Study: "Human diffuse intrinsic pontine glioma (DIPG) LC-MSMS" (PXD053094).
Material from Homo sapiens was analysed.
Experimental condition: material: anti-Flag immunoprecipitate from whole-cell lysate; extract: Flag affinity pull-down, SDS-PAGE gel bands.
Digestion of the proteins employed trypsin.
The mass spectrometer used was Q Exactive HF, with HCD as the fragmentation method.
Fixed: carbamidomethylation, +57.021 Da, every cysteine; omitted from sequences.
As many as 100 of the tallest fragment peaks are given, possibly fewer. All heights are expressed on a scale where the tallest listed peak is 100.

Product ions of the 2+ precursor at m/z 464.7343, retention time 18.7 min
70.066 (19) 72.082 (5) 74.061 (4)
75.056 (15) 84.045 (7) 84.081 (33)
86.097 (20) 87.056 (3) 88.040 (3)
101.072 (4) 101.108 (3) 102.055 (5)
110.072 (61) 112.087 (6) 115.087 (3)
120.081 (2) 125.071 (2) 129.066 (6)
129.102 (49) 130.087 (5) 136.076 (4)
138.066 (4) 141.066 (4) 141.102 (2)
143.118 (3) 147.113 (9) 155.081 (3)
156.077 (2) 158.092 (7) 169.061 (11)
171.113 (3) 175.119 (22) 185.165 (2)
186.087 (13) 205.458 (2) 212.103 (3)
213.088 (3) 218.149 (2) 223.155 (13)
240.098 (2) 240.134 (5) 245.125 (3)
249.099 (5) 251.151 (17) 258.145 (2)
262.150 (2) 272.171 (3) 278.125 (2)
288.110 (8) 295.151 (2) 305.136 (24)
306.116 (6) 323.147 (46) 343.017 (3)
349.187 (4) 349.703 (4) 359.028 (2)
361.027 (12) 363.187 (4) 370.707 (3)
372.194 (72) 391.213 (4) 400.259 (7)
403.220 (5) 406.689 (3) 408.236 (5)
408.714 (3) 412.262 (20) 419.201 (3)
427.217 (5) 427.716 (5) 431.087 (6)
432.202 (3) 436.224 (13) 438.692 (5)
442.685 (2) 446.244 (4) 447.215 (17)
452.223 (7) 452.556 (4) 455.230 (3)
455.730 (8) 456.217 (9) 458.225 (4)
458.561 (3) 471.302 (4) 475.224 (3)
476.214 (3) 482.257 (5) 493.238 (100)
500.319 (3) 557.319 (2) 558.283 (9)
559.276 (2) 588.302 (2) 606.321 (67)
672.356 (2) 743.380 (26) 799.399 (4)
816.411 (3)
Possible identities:
#1 GQHLGSSSR, probability 99%
Chemical formula: C36H61N15O14
Calculated mass: 927.4522 Da
Precursor mass error: +1.9 ppm
Matched intensity: 58%
Backbone bonds with an ion: 6 of 8
Protein match: Mediator of RNA polymerase II transcription subunit 12 (MED12, Q93074)
Precursor neutral mass: 927.454 Da
Residues the ladder does not order: G1-Q2, G5-S6
Fragment assignments: y1 at 175.119, y2 at 262.150, y3 at 349.187, y5 at 493.238, y6 at 606.321, y7 at 743.380, y7^2 at 372.194, b2 at 186.087, b3 at 323.147, y2-17 at 245.125, y5-18 at 475.224, y5-17 at 476.214, y7-18^2 at 363.187, y8-18^2 at 427.217, b2-17 at 169.061, b3-18 at 305.136, b4-17 at 419.201, a2 at 158.092, a3 at 295.151, precursor-18^2 at 455.730, precursor-17^2 at 456.217, int LG-28 at 143.118, int LG at 171.113, int HL-28 at 223.155, int LGS-18 at 240.134, int HL at 251.151, int LGS at 258.145, immonium Q-17 at 84.045, immonium L/I at 86.097, immonium Q at 101.072, immonium H at 110.072, immonium R-17 at 112.087